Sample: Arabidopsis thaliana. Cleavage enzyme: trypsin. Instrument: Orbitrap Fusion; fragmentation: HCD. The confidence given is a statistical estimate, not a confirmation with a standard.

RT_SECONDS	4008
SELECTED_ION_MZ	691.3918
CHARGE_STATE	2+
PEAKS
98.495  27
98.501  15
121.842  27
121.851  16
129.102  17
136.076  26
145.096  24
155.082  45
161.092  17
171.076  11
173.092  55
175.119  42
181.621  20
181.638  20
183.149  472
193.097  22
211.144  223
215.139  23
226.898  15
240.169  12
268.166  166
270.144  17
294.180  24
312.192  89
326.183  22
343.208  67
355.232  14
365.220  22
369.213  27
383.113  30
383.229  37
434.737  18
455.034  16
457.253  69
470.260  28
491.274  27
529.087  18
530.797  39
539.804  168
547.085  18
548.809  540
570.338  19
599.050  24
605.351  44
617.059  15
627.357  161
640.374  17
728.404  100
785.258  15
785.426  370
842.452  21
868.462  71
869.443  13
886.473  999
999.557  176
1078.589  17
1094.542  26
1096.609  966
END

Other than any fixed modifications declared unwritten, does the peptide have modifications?
No reportable modification.

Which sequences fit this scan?
ATIPITGTGINPAR (99%)

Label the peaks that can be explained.
145.096: a2
155.082: b2-H2O
173.092: b2
175.119: y1
183.149: internal-IP-CO
211.144: internal-IP
215.139: internal-TI
268.166: b3-H2O
294.180: internal-TIP-H2O
312.192: internal-TIP
326.183: y3-NH3
343.208: y3
355.232: a4
365.220: b4-H2O
369.213: internal-PITG
383.229: b4
434.737: y9-H2O++
457.253: y4
470.260: internal-PITGT
491.274: y10-H2O++
539.804: y11-H2O++
548.809: y11++
570.338: y5
605.351: y12++
627.357: y6
728.404: y7
785.426: y8
868.462: y9-H2O
869.443: y9-NH3
886.473: y9
999.557: y10
1096.609: y11